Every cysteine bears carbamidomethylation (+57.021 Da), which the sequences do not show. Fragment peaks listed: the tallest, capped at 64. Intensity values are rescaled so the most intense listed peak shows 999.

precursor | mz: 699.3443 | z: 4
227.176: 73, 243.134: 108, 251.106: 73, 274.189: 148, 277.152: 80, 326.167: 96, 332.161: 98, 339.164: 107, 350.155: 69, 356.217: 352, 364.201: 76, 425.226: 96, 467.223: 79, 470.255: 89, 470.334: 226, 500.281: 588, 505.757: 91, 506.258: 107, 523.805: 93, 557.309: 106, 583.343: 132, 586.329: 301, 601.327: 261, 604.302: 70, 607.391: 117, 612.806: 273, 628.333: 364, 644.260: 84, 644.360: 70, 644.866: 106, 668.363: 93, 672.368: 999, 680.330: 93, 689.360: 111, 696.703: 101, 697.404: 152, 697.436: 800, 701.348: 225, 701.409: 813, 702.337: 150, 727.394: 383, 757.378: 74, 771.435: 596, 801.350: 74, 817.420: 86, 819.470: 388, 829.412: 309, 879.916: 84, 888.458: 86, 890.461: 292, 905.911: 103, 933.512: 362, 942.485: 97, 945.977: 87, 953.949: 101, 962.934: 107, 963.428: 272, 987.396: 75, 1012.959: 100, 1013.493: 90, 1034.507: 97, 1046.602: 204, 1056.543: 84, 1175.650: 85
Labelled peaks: 274.189 y2, 364.201 b7²⁺, 500.281 y4, 601.327 y5, 628.333 b6, 672.368 y6, 727.394 b7, 757.378 y14²⁺, 771.435 y7, 890.461 b8, 905.911 b16²⁺, 962.934 b17²⁺
Match: SKEPSVVYFDEGDNKDNVVATPEVR - fairly high
Molecular formula: C121H188N32O44
Precursor error: +0.8 ppm
Share of listed intensity explained: 32%
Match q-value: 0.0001
Source protein: Protein ABC transporter 1, mitochondrial (ABC1, Q9SBB2)
Protein's organism: Arabidopsis thaliana
Observed mass: 2793.348 Da
Residues whose order the peaks leave open: S1-V6, F9-E11, G12-D16, P22-E23, V24-R25

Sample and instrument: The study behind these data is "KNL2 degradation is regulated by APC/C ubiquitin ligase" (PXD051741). Sample source (organism): Arabidopsis thaliana. Experimental condition: extract: IgG bead affinity purification, in-gel tryptic digest. Peptides were produced with trypsin as the protease. The mass spectrometer was maXis.